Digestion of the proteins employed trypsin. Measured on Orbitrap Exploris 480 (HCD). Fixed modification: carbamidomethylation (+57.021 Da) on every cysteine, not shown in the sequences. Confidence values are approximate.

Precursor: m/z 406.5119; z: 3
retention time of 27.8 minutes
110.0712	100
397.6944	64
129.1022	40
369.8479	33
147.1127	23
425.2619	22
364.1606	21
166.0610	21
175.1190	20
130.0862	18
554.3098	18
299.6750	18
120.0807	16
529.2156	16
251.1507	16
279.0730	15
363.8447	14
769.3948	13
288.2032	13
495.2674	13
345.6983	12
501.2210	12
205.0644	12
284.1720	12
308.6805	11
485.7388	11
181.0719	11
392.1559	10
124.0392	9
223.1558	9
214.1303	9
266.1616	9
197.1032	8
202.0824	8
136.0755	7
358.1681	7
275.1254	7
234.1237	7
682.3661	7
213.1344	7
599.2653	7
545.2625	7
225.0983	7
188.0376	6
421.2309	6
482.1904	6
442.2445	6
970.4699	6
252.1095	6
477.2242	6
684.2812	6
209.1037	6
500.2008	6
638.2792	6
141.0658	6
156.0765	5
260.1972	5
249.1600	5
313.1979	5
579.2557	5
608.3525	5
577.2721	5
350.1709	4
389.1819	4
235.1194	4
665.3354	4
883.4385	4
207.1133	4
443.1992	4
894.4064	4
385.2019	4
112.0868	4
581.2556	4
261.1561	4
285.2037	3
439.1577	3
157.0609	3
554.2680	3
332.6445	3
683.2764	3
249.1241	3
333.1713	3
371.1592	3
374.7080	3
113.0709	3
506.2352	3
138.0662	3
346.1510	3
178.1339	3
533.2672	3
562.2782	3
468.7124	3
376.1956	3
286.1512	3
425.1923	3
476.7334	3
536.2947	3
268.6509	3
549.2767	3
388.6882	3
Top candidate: HNASGNM[Oxidation]DDLK
Reliability: 85%
Modifications: oxidation on M7 | Molecular formula: C47H76N16O20S | Theoretical neutral mass: 1216.5143 Da | Error: -0.3 ppm | Share of listed intensity explained: 21% | Residues whose order the peaks leave open: H1-N2, A3-D9
Fragment assignments: 110.0712 -> immonium H; 129.1022 -> y1-H2O; 147.1127 -> y1; 130.0862 -> y1-NH3; 225.0983 -> b5-H2O^2; 252.1095 -> b2; 260.1972 -> y2